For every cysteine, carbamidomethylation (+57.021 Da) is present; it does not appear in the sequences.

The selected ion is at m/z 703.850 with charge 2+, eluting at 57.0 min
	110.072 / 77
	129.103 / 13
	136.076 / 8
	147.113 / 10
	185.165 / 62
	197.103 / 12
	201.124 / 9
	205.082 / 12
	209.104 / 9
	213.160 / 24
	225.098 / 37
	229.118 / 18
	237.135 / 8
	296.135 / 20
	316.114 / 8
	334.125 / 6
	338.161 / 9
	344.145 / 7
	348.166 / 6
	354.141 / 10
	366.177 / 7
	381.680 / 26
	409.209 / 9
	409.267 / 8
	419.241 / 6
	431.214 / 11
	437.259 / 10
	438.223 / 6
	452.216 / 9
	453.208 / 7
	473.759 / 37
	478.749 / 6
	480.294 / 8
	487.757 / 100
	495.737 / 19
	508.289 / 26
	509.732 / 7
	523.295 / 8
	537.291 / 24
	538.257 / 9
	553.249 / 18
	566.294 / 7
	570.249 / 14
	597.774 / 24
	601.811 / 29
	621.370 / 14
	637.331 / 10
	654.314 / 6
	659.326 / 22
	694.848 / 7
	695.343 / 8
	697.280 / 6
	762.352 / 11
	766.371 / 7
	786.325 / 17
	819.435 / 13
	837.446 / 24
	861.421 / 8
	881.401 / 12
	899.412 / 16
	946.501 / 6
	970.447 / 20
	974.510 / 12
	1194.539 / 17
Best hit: VISHAISEHVEDA
ID confidence: 99%
Formula: C60H95N17O22; Theoretical neutral mass: 1405.6838 Da; Matched intensity: 74%; Backbone bonds with an ion: 10 of 12; Source protein: Carbamoyl-phosphate synthase [ammonia], mitochondrial (CPS1, P31327); Position in protein: 1187-1199; Organism: Homo sapiens; Precursor neutral mass: 1405.685 Da
Assigned peaks: 487.757 = b(9)++, 110.072 = imm(H), 185.165 = a(2), 225.098 = internal SH, 601.811 = b(11)++, 508.289 = b(5), 537.291 = b(10)++, 837.446 = b(8), 597.774 = y(11)++, 213.160 = b(2), 659.326 = b(12)++, 296.135 = internal SHA, 970.447 = y(9), 229.118 = internal VE, 786.325 = y(7), 1194.539 = y(11), 899.412 = y(8), 621.370 = b(6), 570.249 = y(5), 819.435 = b(8)-H2O, 974.510 = b(9), 205.082 = y(2), 197.103 = internal SH-CO, 881.401 = y(8)-H2O, 354.141 = internal SEH, 201.124 = internal IS, 209.104 = internal HA, 237.135 = internal HV, 480.294 = a(5), 316.114 = y(3)-H2O, 695.343 = precursor-NH3++, 453.208 = internal SEHV, 694.848 = precursor-H2O++, 344.145 = internal VED, 366.177 = internal EHV, 419.241 = b(4)-H2O, 348.166 = internal EHV-H2O, 478.749 = b(9)-H2O++, 654.314 = y(12)++, 334.125 = y(3)

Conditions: The biological source of the sample is Homo sapiens. The sample: method: Q Exactive, LC-MS/MS. Dissociation method: HCD.